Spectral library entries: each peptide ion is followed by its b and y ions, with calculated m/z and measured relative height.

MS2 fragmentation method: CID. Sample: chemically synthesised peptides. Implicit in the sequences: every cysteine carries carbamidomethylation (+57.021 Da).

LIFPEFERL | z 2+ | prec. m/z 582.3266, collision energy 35
227.175, 28 b2+;
288.203, 1 y2+;
347.182, 1 y5++;
374.244, 22 b3+;
395.708, 9 y6++;
417.246, 1 y3+;
469.243, 100 y7++;
471.297, 1 b4+;
516.779, 6 b8++;
525.785, 1 y8++;
564.314, 3 y4+;
600.339, 1 b5+;
693.357, 2 y5+;
747.408, 1 b6+;
790.409, 79 y6+;
876.450, 1 b7+;
937.478, 47 y7+;
1032.551, 1 b8+;
1050.562, 1 y8+

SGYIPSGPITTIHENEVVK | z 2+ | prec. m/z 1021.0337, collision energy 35
308.124, 7 b3+;
421.208, 10 b4+;
518.261, 4 b5+;
588.335, 12 y5+;
605.293, 9 b6+;
662.848, 3 b13++;
717.378, 21 y6+;
718.891, 24 y13++;
727.370, 3 b14++;
759.367, 8 b8+;
762.407, 11 y14++;
784.391, 1 b15++;
848.912, 5 b16++;
854.437, 43 y7+;
872.451, 14 b9+;
947.981, 7 b18++;
949.007, 35 y17++;
967.521, 40 y8+;
973.499, 47 b10+;
977.518, 59 y18++;
1068.568, 18 y9+;
1074.547, 4 b11+;
1169.616, 41 y10+;
1187.631, 2 b12+;
1379.753, 40 y12+;
1436.774, 10 y13+;
1567.775, 4 b15+;
1620.859, 100 y15+;
1795.886, 4 b17+;
1894.954, 3 b18+;
1897.007, 2 y17+

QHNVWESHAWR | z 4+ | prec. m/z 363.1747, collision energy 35
175.119, 1 y1+;
190.436, 1 y4+++;
190.587, 1 b3++;
216.621, 1 y3++;
240.122, 8 b4++;
262.461, 1 y6+++;
266.125, 2 b2+;
285.151, 3 y4++;
324.488, 36 y7+++;
328.667, 20 y5++;
333.161, 12 b5++;
340.155, 3 b8+++;
357.510, 1 y8+++;
363.834, 1 b9+++;
380.168, 6 b3+;
393.188, 57 y6++;
395.525, 3 y9+++;
397.683, 3 b6++;
425.860, 1 b10+++;
432.235, 4 y3+;
441.199, 5 b7++;
441.211, 5 y10+++;
486.228, 100 y7++;
535.762, 1 y8++;
545.247, 1 b9++;
569.294, 1 y4+;
592.783, 2 y9++;
638.286, 1 b10++;
656.326, 1 y5+;
661.313, 1 y10++;
665.315, 1 b5+;
785.369, 1 y6+;
794.358, 1 b6+;
971.448, 1 y7+

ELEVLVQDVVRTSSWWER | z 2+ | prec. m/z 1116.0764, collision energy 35
372.177, 1 b3+;
471.245, 1 b4+;
490.241, 1 y3+;
584.329, 2 b5+;
603.804, 1 y9++;
640.864, 1 b11++;
653.339, 25 y10++;
676.320, 3 y4+;
683.397, 2 b6+;
691.388, 1 b12++;
710.852, 3 y11++;
763.352, 3 y5+;
774.881, 2 y12++;
778.420, 1 b14++;
811.456, 1 b7+;
824.416, 2 y13++;
850.384, 4 y6+;
871.460, 1 b15++;
880.958, 2 y14++;
926.483, 1 b8+;
930.492, 20 y15++;
951.432, 9 y7+;
964.499, 1 b16++;
995.013, 2 y16++;
1029.021, 1 b17++;
1107.533, 100 y8+;
1124.620, 1 b10+;
1206.601, 1 y9+;
1280.721, 4 b11+;
1305.670, 8 y10+;
1381.769, 1 b12+;
1420.697, 1 y11+;
1468.801, 1 b13+;
1548.755, 1 y12+;
1555.833, 2 b14+;
1647.824, 1 y13+;
1741.912, 1 b15+;
1760.908, 1 y14+;
1859.976, 1 y15+;
1927.991, 1 b16+;
1989.019, 1 y16+

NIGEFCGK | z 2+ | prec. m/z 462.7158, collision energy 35
147.113, 1 y1+;
204.134, 1 y2+;
228.134, 26 b2+;
256.120, 1 y4++;
285.156, 1 b3+;
349.152, 1 y6++;
364.165, 1 y3+;
405.694, 4 y7++;
414.198, 3 b4+;
511.233, 6 y4+;
561.267, 1 b5+;
640.276, 3 y5+;
697.297, 100 y6+;
721.297, 1 b6+;
778.319, 1 b7+;
810.381, 1 y7+

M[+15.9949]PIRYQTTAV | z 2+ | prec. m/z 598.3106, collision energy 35
189.123, 3 y2+;
245.095, 2 b2+;
290.171, 4 y3+;
339.176, 1 b5++;
358.180, 3 b3+;
391.219, 5 y4+;
403.205, 2 b6++;
453.729, 8 b7++;
476.267, 5 y8++;
504.253, 31 b8++;
514.281, 5 b4+;
519.277, 2 y5+;
524.793, 1 y9++;
539.771, 100 b9++;
677.344, 4 b5+;
682.341, 2 y6+;
805.403, 16 b6+;
838.442, 6 y7+;
906.450, 11 b7+;
951.526, 3 y8+;
1007.498, 12 b8+;
1048.579, 1 y9+;
1078.535, 3 b9+

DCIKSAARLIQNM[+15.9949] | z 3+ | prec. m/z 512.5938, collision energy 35
166.053, 7 y1+;
259.126, 1 b4++;
276.065, 4 b2+;
280.096, 18 y2+;
338.160, 1 b6++;
389.149, 4 b3+;
395.716, 2 y6++;
408.155, 12 y3+;
431.234, 1 y7++;
451.729, 13 b8++;
508.271, 1 b9++;
517.244, 1 b4+;
521.239, 3 y4+;
564.813, 92 b10++;
574.316, 3 y10++;
604.276, 3 b5+;
628.843, 100 b11++;
630.858, 6 y11++;
634.323, 61 y5+;
675.313, 4 b6+;
685.864, 36 b12++;
746.350, 13 b7+;
790.424, 1 y6+;
861.461, 1 y7+;
902.451, 1 b8+;
1128.619, 1 b10+

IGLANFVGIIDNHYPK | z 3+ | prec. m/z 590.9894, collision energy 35
171.113, 1 b2+;
244.166, 1 y2+;
272.648, 1 y4++;
284.197, 2 b3+;
329.669, 1 y5++;
355.234, 1 b4+;
387.182, 1 y6++;
407.229, 1 y3+;
443.725, 1 y7++;
469.277, 1 b5+;
500.267, 1 y8++;
528.777, 6 y9++;
544.288, 1 y4+;
616.345, 1 b6+;
651.846, 7 y11++;
658.331, 1 y5+;
682.870, 1 b13++;
708.867, 32 y12++;
715.414, 1 b7+;
744.386, 58 y13++;
772.435, 1 b8+;
773.358, 3 y6+;
800.928, 50 y14++;
812.928, 1 b15++;
829.438, 100 y15++;
885.519, 1 b9+;
886.442, 3 y7+;
998.603, 1 b10+;
999.526, 1 y8+;
1056.547, 2 y9+;
1113.630, 1 b11+;
1155.616, 1 y10+;
1227.673, 1 b12+;
1302.684, 1 y11+;
1364.732, 1 b13+;
1416.727, 1 y12+

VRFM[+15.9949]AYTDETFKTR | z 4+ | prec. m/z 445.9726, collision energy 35
175.119, 2 y1+;
184.448, 1 y4+++;
202.126, 1 b3++;
202.634, 1 y3++;
218.131, 1 y5+++;
256.177, 9 b2+;
261.145, 2 y6+++;
275.644, 9 b4++;
276.167, 6 y2+;
276.169, 6 y4++;
299.487, 3 y7+++;
311.163, 12 b5++;
326.692, 3 y5++;
333.170, 4 y8+++;
387.524, 10 y9+++;
391.214, 6 y6++;
392.694, 22 b6++;
403.245, 7 b3+;
404.262, 3 y3+;
411.203, 5 y10+++;
460.215, 1 y11+++;
499.251, 100 y8++;
500.731, 15 b8++;
502.575, 1 b12+++;
509.238, 24 y12+++;
536.257, 1 b13+++;
550.281, 6 b4+;
551.330, 4 y4+;
561.272, 9 y13+++;
580.783, 31 y9++;
616.301, 20 y10++;
621.318, 19 b5+;
652.378, 1 y5+;
689.311, 1 b11++;
689.819, 1 y11++;
753.358, 1 b12++;
763.353, 1 y12++;
781.420, 1 y6+;
784.381, 1 b6+;
803.882, 1 b13++;
896.447, 1 y7+;
997.495, 1 y8+

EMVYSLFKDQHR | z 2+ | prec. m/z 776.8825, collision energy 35
261.090, 6 b2+;
312.178, 6 y2+;
360.159, 6 b3+;
415.717, 2 y6++;
440.236, 40 y3+;
472.259, 3 y7++;
515.775, 17 y8++;
523.222, 2 b4+;
555.263, 36 y4+;
557.268, 1 b9++;
597.307, 41 y9++;
610.254, 2 b5+;
621.297, 1 b10++;
646.841, 37 y10++;
683.358, 35 y5+;
712.361, 100 y11++;
723.338, 5 b6+;
830.427, 53 y6+;
870.407, 4 b7+;
943.511, 22 y7+;
998.502, 2 b8+;
1030.543, 43 y8+;
1113.529, 28 b9+;
1193.606, 23 y9+;
1241.587, 4 b10+;
1292.675, 6 y10+;
1378.646, 11 b11+;
1423.715, 1 y11+

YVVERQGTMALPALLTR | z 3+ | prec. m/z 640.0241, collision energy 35
195.129, 1 y3++;
263.139, 4 b2+;
276.167, 2 y2+;
287.190, 1 y5++;
324.179, 1 b5++;
335.716, 24 y6++;
362.207, 1 b3+;
388.208, 1 b6++;
389.251, 4 y3+;
392.258, 4 y7++;
467.243, 2 b8++;
491.250, 3 b4+;
493.297, 2 y9++;
502.335, 7 y4+;
532.763, 7 b9++;
568.282, 33 b10++;
572.331, 1 y11++;
573.372, 6 y5+;
624.824, 85 b11++;
636.361, 1 y12++;
647.351, 1 b5+;
670.425, 100 y6+;
673.350, 2 b12++;
708.869, 2 b13++;
714.411, 1 y13++;
765.411, 3 b14++;
775.410, 1 b6+;
778.932, 3 y14++;
783.509, 9 y7+;
821.953, 3 b15++;
828.467, 28 y15++;
832.431, 1 b7+;
854.546, 10 y8+;
872.477, 3 b16++;
933.479, 1 b8+;
985.586, 2 y9+;
1064.519, 1 b9+;
1086.634, 1 y10+;
1135.556, 4 b10+;
1143.655, 1 y11+;
1248.641, 8 b11+;
1345.693, 1 b12+

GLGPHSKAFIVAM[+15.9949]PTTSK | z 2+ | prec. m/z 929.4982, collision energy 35
325.187, 2 b4+;
335.193, 6 y3+;
436.240, 5 y4+;
462.246, 20 b5+;
482.263, 6 y9++;
533.293, 100 y5+;
549.278, 27 b6+;
554.319, 4 b11++;
591.315, 8 y11++;
655.363, 6 y12++;
663.355, 12 b13++;
677.373, 56 b7+;
680.328, 38 y6+;
711.882, 11 b14++;
748.410, 34 b8+;
751.365, 57 y7+;
762.406, 7 b15++;
767.408, 12 y14++;
812.929, 54 b16++;
815.935, 42 y15++;
844.445, 71 y16++;
850.434, 49 y8+;
856.445, 20 b17++;
895.478, 45 b9+;
963.518, 20 y9+;
1008.562, 79 b10+;
1107.631, 69 b11+;
1110.586, 41 y10+;
1178.668, 65 b12+;
1181.623, 72 y11+;
1309.718, 21 y12+;
1325.703, 96 b13+;
1396.750, 23 y13+;
1422.756, 3 b14+;
1523.804, 7 b15+;
1533.809, 2 y14+;
1624.852, 2 b16+;
1711.884, 2 b17+

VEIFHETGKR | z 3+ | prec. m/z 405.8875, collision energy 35
175.119, 1 y1+;
229.118, 21 b2+;
231.145, 2 y4++;
295.666, 1 y5++;
303.214, 1 y2+;
342.202, 2 b3+;
360.235, 1 y3+;
364.196, 5 y6++;
378.190, 3 b6++;
428.714, 1 b7++;
437.730, 17 y7++;
461.283, 1 y4+;
489.271, 1 b4+;
494.272, 100 y8++;
521.272, 1 b9++;
558.793, 27 y9++;
590.326, 1 y5+;
626.330, 1 b5+;
727.385, 1 y6+;
755.372, 1 b6+;
856.420, 1 b7+;
874.453, 1 y7+;
913.441, 1 b8+